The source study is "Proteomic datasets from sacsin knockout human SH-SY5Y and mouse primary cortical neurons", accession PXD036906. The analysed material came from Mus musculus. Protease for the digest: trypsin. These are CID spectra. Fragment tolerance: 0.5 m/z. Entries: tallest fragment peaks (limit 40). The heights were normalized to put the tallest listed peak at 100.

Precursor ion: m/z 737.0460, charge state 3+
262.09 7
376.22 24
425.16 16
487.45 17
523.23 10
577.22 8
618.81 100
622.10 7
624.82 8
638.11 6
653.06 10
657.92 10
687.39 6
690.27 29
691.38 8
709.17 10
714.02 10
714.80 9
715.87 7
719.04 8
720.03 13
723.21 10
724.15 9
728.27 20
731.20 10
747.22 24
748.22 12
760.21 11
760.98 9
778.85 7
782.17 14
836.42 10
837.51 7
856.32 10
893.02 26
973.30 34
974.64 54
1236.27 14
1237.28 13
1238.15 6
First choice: (+229.16)-LSFLGPEPEDLEDLYSR (99%)
Formula: C97[13C]4H154N21[15N]O33
Precursor error: +0.4 ppm
Share of listed intensity explained: 66%
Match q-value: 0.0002
Protein's organism: Mus musculus
Observed mass: 2208.116 Da
Residues the ladder does not order: L1-F3, P6-E7, P8-D10, S16-R17
Labelled peaks:
262.09: y2
653.06: y5
782.17: y6
1236.27: y10
618.81: y10(2+)
760.21: y13(2+)
577.22: b3
690.27: b4
747.22: b5
973.30: b7
657.92: b10(2+)
714.02: b11(2+)
778.85: b12(2+)
836.42: b13(2+)
893.02: b14(2+)
974.64: b15(2+)
723.21: y12-NH3(2+) or y12-H2O(2+)
691.38: b4+i
748.22: b5+i
1237.28: y10+i